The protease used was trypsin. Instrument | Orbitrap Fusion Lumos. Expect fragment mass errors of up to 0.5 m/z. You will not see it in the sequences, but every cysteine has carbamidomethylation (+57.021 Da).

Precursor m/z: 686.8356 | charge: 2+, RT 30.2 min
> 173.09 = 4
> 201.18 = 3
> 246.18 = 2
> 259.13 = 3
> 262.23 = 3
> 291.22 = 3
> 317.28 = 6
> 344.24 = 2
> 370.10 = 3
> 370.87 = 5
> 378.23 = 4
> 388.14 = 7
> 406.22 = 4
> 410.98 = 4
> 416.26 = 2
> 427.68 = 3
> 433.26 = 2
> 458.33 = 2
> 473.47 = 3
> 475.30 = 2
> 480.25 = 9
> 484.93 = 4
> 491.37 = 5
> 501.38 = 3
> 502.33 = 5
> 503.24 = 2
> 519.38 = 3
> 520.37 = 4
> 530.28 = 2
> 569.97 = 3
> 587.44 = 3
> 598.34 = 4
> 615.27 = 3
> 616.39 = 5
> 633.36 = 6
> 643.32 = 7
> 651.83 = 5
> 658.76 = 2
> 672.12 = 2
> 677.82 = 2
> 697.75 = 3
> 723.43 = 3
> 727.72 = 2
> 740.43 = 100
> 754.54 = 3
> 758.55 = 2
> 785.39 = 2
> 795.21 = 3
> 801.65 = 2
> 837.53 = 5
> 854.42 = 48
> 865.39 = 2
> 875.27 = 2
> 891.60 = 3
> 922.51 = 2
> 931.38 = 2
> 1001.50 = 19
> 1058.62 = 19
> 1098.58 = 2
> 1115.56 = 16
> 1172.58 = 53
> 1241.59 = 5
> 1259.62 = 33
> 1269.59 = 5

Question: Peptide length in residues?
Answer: A total of 13 residues.

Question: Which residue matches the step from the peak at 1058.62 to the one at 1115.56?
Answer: Taking the difference yields 56.94, in agreement with glycine (G), residue mass 57.02.

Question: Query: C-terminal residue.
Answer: The residue is arginine (R).

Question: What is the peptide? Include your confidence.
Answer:
1. LSGGGFNPYYAAR | 99%

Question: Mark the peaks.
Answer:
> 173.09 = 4 [a2]
> 201.18 = 3 [b2]
> 246.18 = 2 [y2]
> 259.13 = 3 [?]
> 262.23 = 3 [?]
> 291.22 = 3 [?]
> 317.28 = 6 [y3]
> 344.24 = 2 [a5]
> 370.10 = 3 [?]
> 370.87 = 5 [y6²⁺]
> 378.23 = 4 [?]
> 388.14 = 7 [?]
> 406.22 = 4 [?]
> 410.98 = 4 [?]
> 416.26 = 2 [?]
> 427.68 = 3 [?]
> 433.26 = 2 [?]
> 458.33 = 2 [?]
> 473.47 = 3 [?]
> 475.30 = 2 [?]
> 480.25 = 9 [y4]
> 484.93 = 4 [?]
> 491.37 = 5 [?]
> 501.38 = 3 [?]
> 502.33 = 5 [?]
> 503.24 = 2 [?]
> 519.38 = 3 [b6]
> 520.37 = 4 [?]
> 530.28 = 2 [?]
> 569.97 = 3 [?]
> 587.44 = 3 [?]
> 598.34 = 4 [?]
> 615.27 = 3 [b7-H2O]
> 616.39 = 5 [b7-NH3]
> 633.36 = 6 [b7]
> 643.32 = 7 [y5]
> 651.83 = 5 [?]
> 658.76 = 2 [?]
> 672.12 = 2 [?]
> 677.82 = 2 [precursor-H2O²⁺]
> 697.75 = 3 [?]
> 723.43 = 3 [y6-NH3]
> 727.72 = 2 [?]
> 740.43 = 100 [y6]
> 754.54 = 3 [?]
> 758.55 = 2 [?]
> 785.39 = 2 [?]
> 795.21 = 3 [?]
> 801.65 = 2 [?]
> 837.53 = 5 [?]
> 854.42 = 48 [y7]
> 865.39 = 2 [?]
> 875.27 = 2 [?]
> 891.60 = 3 [?]
> 922.51 = 2 [?]
> 931.38 = 2 [?]
> 1001.50 = 19 [y8]
> 1058.62 = 19 [y9]
> 1098.58 = 2 [y10-NH3]
> 1115.56 = 16 [y10]
> 1172.58 = 53 [y11]
> 1241.59 = 5 [y12-H2O]
> 1259.62 = 33 [y12]
> 1269.59 = 5 [?]

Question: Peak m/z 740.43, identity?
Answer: At m/z 740.43 the ion is y6, which denotes the last 6 residues (PYYAAR), charge 1+.

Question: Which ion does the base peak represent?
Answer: Assignment for m/z 740.43: y6, i.e. the last 6 residues (PYYAAR), charge 1+.

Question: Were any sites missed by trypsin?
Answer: None were missed.